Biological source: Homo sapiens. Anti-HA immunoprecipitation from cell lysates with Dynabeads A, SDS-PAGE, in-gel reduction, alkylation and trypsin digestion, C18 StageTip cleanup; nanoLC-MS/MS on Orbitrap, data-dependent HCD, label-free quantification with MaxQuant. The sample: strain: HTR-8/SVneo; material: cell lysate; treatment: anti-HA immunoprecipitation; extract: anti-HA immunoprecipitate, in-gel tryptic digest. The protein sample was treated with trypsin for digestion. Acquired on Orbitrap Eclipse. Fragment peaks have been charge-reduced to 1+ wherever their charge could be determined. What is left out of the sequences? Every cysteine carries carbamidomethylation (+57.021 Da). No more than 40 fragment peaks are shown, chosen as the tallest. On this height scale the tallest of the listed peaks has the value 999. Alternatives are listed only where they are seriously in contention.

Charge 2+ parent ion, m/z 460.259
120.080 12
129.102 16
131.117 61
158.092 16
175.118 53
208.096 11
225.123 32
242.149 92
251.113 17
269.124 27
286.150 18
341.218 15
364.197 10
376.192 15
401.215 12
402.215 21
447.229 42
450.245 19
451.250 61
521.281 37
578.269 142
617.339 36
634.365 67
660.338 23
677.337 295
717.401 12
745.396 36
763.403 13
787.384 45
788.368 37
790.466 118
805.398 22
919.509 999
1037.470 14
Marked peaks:
120.080  imm(F)
158.092  y1-NH3+
175.118  y1+
269.124  b2-NH3+
286.150  b2+
364.197  b6-H2O++
450.245  y3+
451.250  precursor-H2O++
521.281  y4+
617.339  b5+
634.365  y5+
717.401  a6+
745.396  b6+
790.466  y6+
919.509  precursor+
Suggested sequence: ERLAFQR
Conf.: 99%
Modified residues: none; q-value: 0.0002; Neutral mass: 918.503 Da